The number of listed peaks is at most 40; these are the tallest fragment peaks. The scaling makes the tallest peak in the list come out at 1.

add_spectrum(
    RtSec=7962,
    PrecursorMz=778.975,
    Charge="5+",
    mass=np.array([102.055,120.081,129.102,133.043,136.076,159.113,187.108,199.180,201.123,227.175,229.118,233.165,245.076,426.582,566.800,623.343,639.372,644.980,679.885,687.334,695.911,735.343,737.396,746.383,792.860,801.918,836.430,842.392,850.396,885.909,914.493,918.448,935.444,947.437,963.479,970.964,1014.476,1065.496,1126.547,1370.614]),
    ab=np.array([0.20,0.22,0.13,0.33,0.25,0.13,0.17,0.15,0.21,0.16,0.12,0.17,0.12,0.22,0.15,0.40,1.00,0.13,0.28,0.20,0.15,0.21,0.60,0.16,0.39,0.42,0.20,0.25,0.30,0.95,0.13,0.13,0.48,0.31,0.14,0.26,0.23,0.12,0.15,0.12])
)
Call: LFYHKPQFAILDEC[Carbamidomethyl]TSAVSVDVEDYIYSHC[Carbamidomethyl]RK - 0.99
Chemical formula: C175H260N44O53S2
Calculated mass: 3889.8444 Da
Protein's organism: Mus musculus
Stretches of unproven order: L1-Q7, F8-A9, C14-T15, E23-D24, S28-K32
Peak labels: 687.334 y_5, 850.396 y_6, 963.479 y_7, 1126.547 y_8, 1370.614 y_10, 735.343 y_11(2+), 792.860 y_12(2+), 842.392 y_13(2+), 885.909 y_14(2+), 935.444 y_15(2+), 970.964 y_16(2+), 1014.476 y_17(2+), 914.493 b_7, 566.800 b_9(2+), 623.343 b_10(2+), 679.885 b_11(2+), 737.396 b_12(2+), 801.918 b_13(2+), 129.102 y_1-H2O, 233.165 a_2, 159.113 internal VS-CO, 187.108 internal VS, 199.180 internal IL-CO, 201.123 internal LD-CO, 227.175 internal IL, 229.118 internal LD, 245.076 internal DE, 102.055 immonium E, 120.081 immonium F, 133.043 immonium C(cam), 136.076 immonium Y

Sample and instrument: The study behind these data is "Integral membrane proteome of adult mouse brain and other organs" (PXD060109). Biological source: Mus musculus. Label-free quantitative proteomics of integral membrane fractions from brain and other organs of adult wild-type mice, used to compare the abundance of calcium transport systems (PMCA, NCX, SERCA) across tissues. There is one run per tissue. Experimental condition: genotype: wild type; material: kidney; extract: integral membrane fraction (carbonate-extracted); time: adult. The enzyme used for digestion was trypsin.